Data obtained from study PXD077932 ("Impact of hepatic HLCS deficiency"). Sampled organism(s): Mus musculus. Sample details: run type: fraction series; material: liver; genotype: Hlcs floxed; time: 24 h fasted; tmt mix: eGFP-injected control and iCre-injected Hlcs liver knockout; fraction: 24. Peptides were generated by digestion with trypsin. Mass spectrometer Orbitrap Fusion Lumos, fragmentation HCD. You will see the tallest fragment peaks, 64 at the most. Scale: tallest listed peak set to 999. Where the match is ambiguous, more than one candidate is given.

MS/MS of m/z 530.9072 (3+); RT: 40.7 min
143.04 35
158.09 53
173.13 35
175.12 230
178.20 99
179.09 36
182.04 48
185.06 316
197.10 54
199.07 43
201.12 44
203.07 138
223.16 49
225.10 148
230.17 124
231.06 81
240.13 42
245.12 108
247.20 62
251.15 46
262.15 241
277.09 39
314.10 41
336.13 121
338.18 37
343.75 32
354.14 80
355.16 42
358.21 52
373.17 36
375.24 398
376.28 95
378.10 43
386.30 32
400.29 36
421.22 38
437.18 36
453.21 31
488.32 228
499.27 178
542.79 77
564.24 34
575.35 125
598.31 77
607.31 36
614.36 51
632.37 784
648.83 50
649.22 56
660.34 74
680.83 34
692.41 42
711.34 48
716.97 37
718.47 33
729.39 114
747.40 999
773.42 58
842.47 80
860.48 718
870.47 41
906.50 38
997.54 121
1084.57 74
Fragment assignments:
158.09,y1-NH3
173.13,SL-CO internal
175.12,y1
197.10,SH-CO internal
201.12,SL internal
203.07,a2
223.16,HL-CO internal
225.10,SH internal
231.06,b2
245.12,y2-NH3
251.15,HL internal
262.15,y2
277.09,M(+15.99)E internal
314.10,b3-CH4SO
336.13,ESH-H2O internal
338.18,SHL internal
354.14,ESH internal
358.21,y3-NH3
373.17,LDGS internal
375.24,y3
378.10,b3
453.21,SHLD internal
488.32,y4
499.27,y9++
542.79,y10++
575.35,y5
598.31,y11-H2O++
607.31,y11++
614.36,y6-H2O
632.37,y6
648.83,y12-CH4SO++
680.83,y12++
729.39,y7-H2O
747.40,y7
842.47,y8-H2O
860.48,y8
997.54,y9
1084.57,y10
What it could be: {"DDM(+15.99)ESHLDGSLISR": 0.99}
PTMs: oxidation on M3 | Calculated mass: 1589.6992 Da | Precursor mass error: +0.4 ppm | Intensity explained: 79% | Cleavages seen: 12 of 13 | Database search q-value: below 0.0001 | Neutral mass: 1589.700 Da